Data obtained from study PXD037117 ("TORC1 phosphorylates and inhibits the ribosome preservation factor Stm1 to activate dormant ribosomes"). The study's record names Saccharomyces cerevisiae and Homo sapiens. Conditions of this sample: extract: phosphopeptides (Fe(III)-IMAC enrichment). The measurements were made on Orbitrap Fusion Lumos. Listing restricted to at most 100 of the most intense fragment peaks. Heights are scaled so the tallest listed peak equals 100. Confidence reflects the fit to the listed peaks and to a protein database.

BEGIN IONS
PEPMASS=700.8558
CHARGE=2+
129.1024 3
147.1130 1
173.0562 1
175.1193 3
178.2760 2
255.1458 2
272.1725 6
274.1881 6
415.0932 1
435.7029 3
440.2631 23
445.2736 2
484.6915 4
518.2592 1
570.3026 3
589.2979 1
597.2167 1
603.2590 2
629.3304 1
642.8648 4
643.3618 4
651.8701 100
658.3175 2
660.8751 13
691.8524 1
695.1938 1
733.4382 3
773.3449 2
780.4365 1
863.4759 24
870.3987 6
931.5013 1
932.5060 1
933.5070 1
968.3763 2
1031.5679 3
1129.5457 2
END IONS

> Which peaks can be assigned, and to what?
y1: 175.1193
y2: 272.1725
y4: 440.2631
b6: 570.3026
b8: 780.4365
b11: 1129.5457
y2-NH3: 255.1458
y7-H3PO4: 733.4382
y8-H3PO4++: 445.2736
b9-H3PO4: 863.4759
b11-H3PO4: 1031.5679
prec-H3PO4++: 651.8701
prec-H2O++: 691.8524

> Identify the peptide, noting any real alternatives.
- GGAVERPLT(ph)PAPR	99%

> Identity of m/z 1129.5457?
m/z 1129.5457: b11, the first 11 residues (GGAVERPLTPA), charge 1+.

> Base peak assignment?
The ion at m/z 651.8701 is prec-H3PO4++, corresponding to the whole peptide after loss of phosphoric acid.

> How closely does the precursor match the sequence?
Against the calculated m/z of 700.8559, the error is -0.2 ppm.